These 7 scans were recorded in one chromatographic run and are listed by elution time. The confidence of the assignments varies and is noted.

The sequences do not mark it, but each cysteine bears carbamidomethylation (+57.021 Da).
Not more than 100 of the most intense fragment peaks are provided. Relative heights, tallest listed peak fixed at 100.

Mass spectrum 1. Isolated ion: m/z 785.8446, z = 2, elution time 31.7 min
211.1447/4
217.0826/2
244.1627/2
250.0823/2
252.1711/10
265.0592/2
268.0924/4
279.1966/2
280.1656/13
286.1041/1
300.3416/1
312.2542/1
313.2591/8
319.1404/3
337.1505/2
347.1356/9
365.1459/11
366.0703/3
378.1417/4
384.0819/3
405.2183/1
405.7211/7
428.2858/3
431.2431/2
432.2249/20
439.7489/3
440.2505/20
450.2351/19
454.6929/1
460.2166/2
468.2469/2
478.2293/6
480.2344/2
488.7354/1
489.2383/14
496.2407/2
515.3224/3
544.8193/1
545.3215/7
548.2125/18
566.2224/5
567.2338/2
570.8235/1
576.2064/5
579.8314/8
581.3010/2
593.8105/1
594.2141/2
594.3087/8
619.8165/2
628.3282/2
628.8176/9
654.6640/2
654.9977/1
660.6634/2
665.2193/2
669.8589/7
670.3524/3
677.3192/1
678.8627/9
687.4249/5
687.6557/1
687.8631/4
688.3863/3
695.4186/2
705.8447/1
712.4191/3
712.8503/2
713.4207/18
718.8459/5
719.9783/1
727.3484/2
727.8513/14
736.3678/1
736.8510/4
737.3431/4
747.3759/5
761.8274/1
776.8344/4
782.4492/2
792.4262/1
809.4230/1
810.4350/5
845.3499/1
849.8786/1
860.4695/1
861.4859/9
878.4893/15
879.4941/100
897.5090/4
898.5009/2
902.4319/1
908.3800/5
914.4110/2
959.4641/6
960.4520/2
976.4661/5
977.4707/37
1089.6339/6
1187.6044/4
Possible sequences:
#1 ESS[Phospho]PIPS[Phospho]PTSDR[Label:13C(6)]K[Label:2H(4)], 0.98
Molecular formula: C52[13C]6H95[2H]4N17O29P2; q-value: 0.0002
Peaks accounted for:
internal PI: 211.1447
b2: 217.0826
internal S[Phospho]P: 265.0592
b3-H3PO4: 286.1041
y2: 313.2591
b3-H2O: 366.0703
internal S[Phospho]PI: 378.1417
b3: 384.0819
y3: 428.2858
y8-H3PO4++: 440.2505
y8-H2O++: 480.2344
y8++: 489.2383
b5-H3PO4: 496.2407
y4: 515.3224
y10-H3PO4++: 545.3215
a5: 566.2224
b5-H2O: 576.2064
b5: 594.2141
y10++: 594.3087
y11-H3PO4++: 628.8176
internal PS[Phospho]PTSD: 665.2193
y6-H2O: 695.4186
y6: 713.4207
precursor-H3PO4++: 736.8510
precursor-H2O++: 776.8344
y7-H3PO4: 782.4492
y8-H3PO4: 879.4941
y8-H2O: 959.4641
y8-NH3: 960.4520
y8: 977.4707
y10-H3PO4: 1089.6339
y10: 1187.6044

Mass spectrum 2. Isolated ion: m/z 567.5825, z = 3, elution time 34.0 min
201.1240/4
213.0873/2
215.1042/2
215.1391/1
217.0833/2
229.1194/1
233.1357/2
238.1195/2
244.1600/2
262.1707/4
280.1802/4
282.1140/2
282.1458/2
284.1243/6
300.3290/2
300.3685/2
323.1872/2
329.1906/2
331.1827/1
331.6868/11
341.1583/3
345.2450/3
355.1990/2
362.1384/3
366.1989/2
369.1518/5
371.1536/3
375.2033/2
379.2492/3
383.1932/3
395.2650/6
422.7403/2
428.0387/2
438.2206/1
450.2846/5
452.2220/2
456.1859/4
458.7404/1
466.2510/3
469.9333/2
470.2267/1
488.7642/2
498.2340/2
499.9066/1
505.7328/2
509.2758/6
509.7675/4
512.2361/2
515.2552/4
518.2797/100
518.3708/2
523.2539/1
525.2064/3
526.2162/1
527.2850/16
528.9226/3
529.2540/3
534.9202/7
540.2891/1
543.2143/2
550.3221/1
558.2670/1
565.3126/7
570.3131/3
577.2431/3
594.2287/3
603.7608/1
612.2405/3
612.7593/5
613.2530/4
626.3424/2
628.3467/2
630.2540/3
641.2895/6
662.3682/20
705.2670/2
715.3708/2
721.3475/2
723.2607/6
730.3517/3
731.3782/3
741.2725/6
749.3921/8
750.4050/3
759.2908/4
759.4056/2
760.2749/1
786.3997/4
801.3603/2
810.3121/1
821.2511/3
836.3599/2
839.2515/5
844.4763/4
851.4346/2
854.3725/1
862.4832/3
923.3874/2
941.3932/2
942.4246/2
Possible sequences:
#1 SSGHSSS[Phospho]ELSPDAVEK[Label:2H(4)], 0.55
#2 SSGHSS[Phospho]SELSPDAVEK[Label:2H(4)], 0.25
#3 SSGHSSSELS[Phospho]PDAVEK[Label:2H(4)], 0.15
Same sequence; the site is what is uncertain.
Peaks accounted for for the leading candidate:
y2-H2O: 262.1707
y2: 280.1802
internal PDA: 284.1243
y6++: 331.6868
a4: 341.1583
y7-H2O++: 366.1989
b4: 369.1518
internal SPDA: 371.1536
y7++: 375.2033
y3: 379.2492
internal PDAV: 383.1932
y8-H2O++: 422.7403
y4: 450.2846
b5: 456.1859
internal PDAVE: 512.2361
b6-H2O: 525.2064
precursor-H3PO4+++: 534.9202
b6: 543.2143
y5: 565.3126
b12-H3PO4++: 577.2431
b7-H3PO4: 612.2405
b13-H3PO4++: 612.7593
y6: 662.3682
y7-H2O: 731.3782
b8-H3PO4: 741.2725
y7: 749.3921
b8-H2O: 821.2511
b8: 839.2515
y8-H2O: 844.4763
b9-H3PO4: 854.3725
y8: 862.4832
b10-H3PO4: 941.3932

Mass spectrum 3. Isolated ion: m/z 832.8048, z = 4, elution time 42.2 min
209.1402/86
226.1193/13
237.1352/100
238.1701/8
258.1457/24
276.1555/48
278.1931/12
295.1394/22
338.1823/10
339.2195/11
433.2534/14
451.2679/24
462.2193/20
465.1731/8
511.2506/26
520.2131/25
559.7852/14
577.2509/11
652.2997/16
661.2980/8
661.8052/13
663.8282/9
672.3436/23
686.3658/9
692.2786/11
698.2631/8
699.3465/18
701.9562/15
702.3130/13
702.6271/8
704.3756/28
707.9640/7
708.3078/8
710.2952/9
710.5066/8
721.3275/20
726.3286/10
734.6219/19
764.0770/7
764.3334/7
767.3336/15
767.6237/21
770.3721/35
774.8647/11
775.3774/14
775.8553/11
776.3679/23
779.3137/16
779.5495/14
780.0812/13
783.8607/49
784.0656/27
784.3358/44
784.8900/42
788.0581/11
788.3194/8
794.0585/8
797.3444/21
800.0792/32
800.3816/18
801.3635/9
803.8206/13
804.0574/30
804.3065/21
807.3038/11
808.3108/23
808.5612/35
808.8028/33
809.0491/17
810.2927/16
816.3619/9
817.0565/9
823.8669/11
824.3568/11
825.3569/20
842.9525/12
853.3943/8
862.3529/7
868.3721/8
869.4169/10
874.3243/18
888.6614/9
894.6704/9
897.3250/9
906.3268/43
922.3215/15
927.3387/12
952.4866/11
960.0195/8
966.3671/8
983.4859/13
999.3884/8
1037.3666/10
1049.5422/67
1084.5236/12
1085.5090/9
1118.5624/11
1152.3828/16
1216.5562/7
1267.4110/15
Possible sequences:
#1 HVTLPSS[Phospho]PRS[Phospho]NT[Phospho]PM[Oxidation]GDKDDDDDDDADEK, 0.50
#2 HVTLPS[Phospho]S[Phospho]PRSNT[Phospho]PM[Oxidation]GDKDDDDDDDADEK, 0.20
#3 HVTLPS[Phospho]SPRS[Phospho]NT[Phospho]PM[Oxidation]GDKDDDDDDDADEK, 0.10
#4 HVTLPS[Phospho]S[Phospho]PRS[Phospho]NTPM[Oxidation]GDKDDDDDDDADEK, 0.10
Same sequence; the site is what is uncertain.
Peaks accounted for for the leading candidate:
a2: 209.1402
b2: 237.1352
y2-H2O: 258.1457
y2: 276.1555
b3: 338.1823
b4-H2O: 433.2534
b4: 451.2679
y4: 462.2193
internal LPSS[Phospho]: 465.1731
y5: 577.2509
y6: 692.2786
y12++: 698.2631
b7-H3PO4: 704.3756
b12-H3PO4++: 710.2952
b7-H2O: 784.3358
y7: 807.3038
precursor-H3PO4++++: 808.3108
precursor-H3PO4++++ iso1: 808.5612
y21+++: 842.9525
y16-CH4SO++: 874.3243
y16-H2O++: 897.3250
y16++: 906.3268
y8: 922.3215
y9: 1037.3666
y10: 1152.3828
y11: 1267.4110

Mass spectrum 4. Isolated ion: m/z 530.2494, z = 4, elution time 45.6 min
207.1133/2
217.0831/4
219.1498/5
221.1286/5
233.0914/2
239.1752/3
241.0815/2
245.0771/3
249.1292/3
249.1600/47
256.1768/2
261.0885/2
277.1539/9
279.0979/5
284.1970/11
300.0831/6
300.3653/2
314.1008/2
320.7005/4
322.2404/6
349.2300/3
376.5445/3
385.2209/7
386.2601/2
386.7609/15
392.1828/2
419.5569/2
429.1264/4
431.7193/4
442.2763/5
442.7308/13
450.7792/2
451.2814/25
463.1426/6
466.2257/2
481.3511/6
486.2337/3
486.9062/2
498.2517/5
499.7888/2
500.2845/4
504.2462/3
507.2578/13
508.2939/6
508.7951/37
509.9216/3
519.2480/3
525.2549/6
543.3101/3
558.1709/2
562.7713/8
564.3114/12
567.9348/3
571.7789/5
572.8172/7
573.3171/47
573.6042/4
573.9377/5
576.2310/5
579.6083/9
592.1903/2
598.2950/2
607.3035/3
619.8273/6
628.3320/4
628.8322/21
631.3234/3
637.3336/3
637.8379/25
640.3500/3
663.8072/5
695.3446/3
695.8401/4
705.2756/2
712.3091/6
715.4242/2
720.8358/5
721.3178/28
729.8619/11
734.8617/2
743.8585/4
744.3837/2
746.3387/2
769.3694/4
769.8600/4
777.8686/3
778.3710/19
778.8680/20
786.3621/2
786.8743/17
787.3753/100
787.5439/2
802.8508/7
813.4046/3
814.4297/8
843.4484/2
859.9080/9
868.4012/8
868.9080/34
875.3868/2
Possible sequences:
#1 GLLYDS[Phospho]DEEDEER[Label:13C(6)]PAR[Label:13C(6)]K[Label:2H(4)], 0.99
Molecular formula: C72[13C]12H129[2H]4N24O37P
Peaks accounted for:
internal DE-CO: 217.0831
internal DE: 245.0771
internal LY-CO: 249.1600
internal LY: 277.1539
internal YD: 279.0979
b3: 284.1970
y5++: 322.2404
y6++: 386.7609
internal LYD: 392.1828
y7-H2O++: 442.2763
y7++: 451.2814
y4: 481.3511
y8-H2O++: 499.7888
y8-NH3++: 500.2845
y8++: 508.7951
y9-H2O++: 564.3114
y9++: 573.3171
y10-H2O++: 628.8322
y10++: 637.8379
y11++: 695.3446
y11++ iso1: 695.8401
y12-H3PO4++: 729.8619
b7-H3PO4: 746.3387
y13-H3PO4++: 787.3753
y14-H3PO4++: 868.9080
b8-H3PO4: 875.3868

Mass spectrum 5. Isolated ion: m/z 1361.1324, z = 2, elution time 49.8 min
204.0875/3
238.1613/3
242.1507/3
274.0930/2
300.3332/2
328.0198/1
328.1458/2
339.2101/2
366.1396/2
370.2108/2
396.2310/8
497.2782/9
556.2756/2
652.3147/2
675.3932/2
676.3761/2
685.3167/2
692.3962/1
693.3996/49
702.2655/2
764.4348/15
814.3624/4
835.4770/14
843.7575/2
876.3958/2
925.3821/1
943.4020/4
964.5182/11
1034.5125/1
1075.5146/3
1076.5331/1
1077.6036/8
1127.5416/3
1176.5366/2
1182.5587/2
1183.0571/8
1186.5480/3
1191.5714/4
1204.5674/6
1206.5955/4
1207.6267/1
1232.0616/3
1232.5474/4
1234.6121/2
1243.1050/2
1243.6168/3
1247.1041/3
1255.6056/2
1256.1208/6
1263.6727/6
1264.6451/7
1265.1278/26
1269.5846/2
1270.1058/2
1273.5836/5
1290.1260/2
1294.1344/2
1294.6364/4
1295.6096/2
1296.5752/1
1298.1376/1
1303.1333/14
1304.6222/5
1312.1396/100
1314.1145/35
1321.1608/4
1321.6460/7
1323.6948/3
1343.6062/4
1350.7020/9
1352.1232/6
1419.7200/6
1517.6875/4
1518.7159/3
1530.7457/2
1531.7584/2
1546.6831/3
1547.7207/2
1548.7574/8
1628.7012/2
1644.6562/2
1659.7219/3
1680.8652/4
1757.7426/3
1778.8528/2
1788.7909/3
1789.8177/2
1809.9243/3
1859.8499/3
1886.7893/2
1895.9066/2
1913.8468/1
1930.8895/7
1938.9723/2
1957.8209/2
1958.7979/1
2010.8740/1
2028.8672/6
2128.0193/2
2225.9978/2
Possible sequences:
#1 IQQGEEEEK[Label:2H(4)]ES[Phospho]SGEIEAAPVTGTGR[Label:13C(6)], 0.98
Molecular formula: C101[13C]6H172[2H]4N31O49P; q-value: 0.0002
Peaks accounted for:
y2: 238.1613
b2: 242.1507
y3: 339.2101
b3: 370.2108
y4: 396.2310
y5: 497.2782
b5: 556.2756
y7-H2O: 675.3932
y7-NH3: 676.3761
b6: 685.3167
y7: 693.3996
y8: 764.4348
b7: 814.3624
y9: 835.4770
b8-H2O: 925.3821
b8: 943.4020
y10: 964.5182
y20-H3PO4++: 1034.5125
b9: 1075.5146
y11: 1077.6036
y22-H3PO4++: 1127.5416
y22++: 1176.5366
b10-H2O: 1186.5480
y23-H3PO4++: 1191.5714
b10: 1204.5674
y23-NH3++: 1232.0616
y24-H3PO4++: 1255.6056
y13: 1263.6727
b11-H3PO4: 1273.5836
precursor-H3PO4++: 1312.1396
y14: 1350.7020
precursor-H2O++: 1352.1232
y15-H3PO4: 1419.7200
y15: 1517.6875
b14-H3PO4: 1546.6831
y16-H3PO4: 1548.7574
b14: 1644.6562
y17-H3PO4: 1680.8652
b15: 1757.7426
y17: 1778.8528
b16-H3PO4: 1788.7909
y18-H3PO4: 1809.9243
b17-H3PO4: 1859.8499
b16: 1886.7893
b18-H3PO4: 1930.8895
y19-H3PO4: 1938.9723
b17: 1957.8209
b18-H2O: 2010.8740
b18: 2028.8672

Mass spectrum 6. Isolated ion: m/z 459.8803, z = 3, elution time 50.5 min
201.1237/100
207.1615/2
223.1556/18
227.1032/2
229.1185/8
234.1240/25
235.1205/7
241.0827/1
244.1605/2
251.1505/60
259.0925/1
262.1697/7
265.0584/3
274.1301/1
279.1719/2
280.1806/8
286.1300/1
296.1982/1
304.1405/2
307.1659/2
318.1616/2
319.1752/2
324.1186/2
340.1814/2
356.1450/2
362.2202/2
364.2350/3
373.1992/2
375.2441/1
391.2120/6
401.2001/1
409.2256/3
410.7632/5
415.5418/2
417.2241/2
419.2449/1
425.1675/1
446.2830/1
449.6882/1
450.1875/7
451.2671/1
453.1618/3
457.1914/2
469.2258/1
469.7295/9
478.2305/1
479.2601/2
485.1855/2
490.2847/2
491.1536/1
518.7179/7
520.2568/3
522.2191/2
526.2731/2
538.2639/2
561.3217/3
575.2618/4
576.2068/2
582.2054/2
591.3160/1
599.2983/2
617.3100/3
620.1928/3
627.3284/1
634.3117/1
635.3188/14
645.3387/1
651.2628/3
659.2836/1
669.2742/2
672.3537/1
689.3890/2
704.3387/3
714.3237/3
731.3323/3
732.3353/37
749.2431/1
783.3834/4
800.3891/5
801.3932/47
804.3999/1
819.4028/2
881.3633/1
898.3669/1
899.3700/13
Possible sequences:
#1 DLLHPS[Phospho]PEEEK[Label:2H(4)], 0.99
Molecular formula: C56H85[2H]4N14O24P; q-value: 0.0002
Peaks accounted for:
a2: 201.1237
internal LH-CO: 223.1556
internal PE: 227.1032
b2: 229.1185
internal HP: 235.1205
internal EE-H2O: 241.0827
internal LH: 251.1505
internal EE: 259.0925
y2-H2O: 262.1697
internal PS[Phospho]: 265.0584
y2: 280.1806
y5++: 318.1616
internal PEE: 356.1450
internal LLH: 364.2350
y3-H2O: 391.2120
y7-H3PO4++: 401.2001
y3: 409.2256
y7++: 450.1875
a4: 451.2671
y8-H3PO4++: 469.7295
b4: 479.2601
internal PEEE: 485.1855
internal PS[Phospho]PE: 491.1536
y8++: 518.7179
y4-H2O: 520.2568
y9-H3PO4++: 526.2731
y4: 538.2639
y9++: 575.2618
y5-H2O: 617.3100
internal PS[Phospho]PEE: 620.1928
y5: 635.3188
b6-H3PO4: 645.3387
y6-H3PO4: 704.3387
internal PS[Phospho]PEEE: 749.2431
y7-H3PO4: 801.3932
y7-H2O: 881.3633
y7: 899.3700

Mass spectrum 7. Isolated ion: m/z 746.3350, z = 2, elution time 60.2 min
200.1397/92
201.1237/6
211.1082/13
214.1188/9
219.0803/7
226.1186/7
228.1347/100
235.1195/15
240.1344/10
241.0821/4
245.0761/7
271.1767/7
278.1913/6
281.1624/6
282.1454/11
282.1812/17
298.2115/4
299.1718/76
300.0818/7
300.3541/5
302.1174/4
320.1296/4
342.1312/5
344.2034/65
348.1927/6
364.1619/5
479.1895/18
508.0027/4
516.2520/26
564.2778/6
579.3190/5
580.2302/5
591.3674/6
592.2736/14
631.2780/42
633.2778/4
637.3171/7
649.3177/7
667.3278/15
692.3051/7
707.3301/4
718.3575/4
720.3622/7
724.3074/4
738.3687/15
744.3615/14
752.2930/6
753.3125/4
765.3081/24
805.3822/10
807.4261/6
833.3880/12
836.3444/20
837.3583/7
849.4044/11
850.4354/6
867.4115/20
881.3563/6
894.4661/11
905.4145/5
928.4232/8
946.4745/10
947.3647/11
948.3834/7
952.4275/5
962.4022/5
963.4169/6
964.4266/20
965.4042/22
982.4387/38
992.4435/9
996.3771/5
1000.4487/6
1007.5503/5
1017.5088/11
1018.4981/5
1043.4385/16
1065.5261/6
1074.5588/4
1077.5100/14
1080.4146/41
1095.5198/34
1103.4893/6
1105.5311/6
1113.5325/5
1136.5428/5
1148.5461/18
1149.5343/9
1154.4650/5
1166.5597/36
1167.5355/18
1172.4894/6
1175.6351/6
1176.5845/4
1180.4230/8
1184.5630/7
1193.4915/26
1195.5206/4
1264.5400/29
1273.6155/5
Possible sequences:
#1 NLALDEAGQR[Label:13C(6)]ST[Phospho]M, 0.60
#2 NLALDEAGQR[Label:13C(6)]S[Phospho]TM, 0.35
Same sequence; the site is what is uncertain.
Peaks accounted for for the leading candidate:
a2: 200.1397
b2-NH3: 211.1082
b2: 228.1347
internal DE: 245.0761
a3: 271.1767
b3-H2O: 281.1624
b3-NH3: 282.1454
internal LAL: 298.2115
b3: 299.1718
y3-H3PO4: 320.1296
y4: 580.2302
y6-H3PO4: 667.3278
y7-H3PO4: 738.3687
y6: 765.3081
y7: 836.3444
y8-H3PO4: 867.4115
y8-H2O: 947.3647
y9-H3PO4: 982.4387
b10: 1074.5588
y9: 1080.4146
y10-H3PO4: 1095.5198
y11-H3PO4: 1166.5597
y10: 1193.4915
y11: 1264.5400

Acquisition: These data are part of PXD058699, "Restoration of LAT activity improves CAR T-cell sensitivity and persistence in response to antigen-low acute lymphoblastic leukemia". Sample source (organism): Homo sapiens. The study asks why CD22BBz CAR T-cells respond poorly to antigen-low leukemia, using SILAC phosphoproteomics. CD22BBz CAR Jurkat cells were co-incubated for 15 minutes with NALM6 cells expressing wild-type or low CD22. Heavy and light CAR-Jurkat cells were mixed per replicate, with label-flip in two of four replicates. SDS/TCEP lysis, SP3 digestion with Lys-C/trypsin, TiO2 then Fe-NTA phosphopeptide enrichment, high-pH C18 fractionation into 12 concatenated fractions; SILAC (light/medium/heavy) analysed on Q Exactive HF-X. Sample conditions: strain: Jurkat (CD22BBz CAR clone) co-incubated with NALM6; material: cells; time: 15 min co-incubation; extract: phosphopeptides (TiO2 and Fe-NTA enrichment); fraction: high pH fraction 6. Cleavage enzyme: trypsin. Tandem mass spectra were obtained on Q Exactive HF-X by means of HCD fragmentation.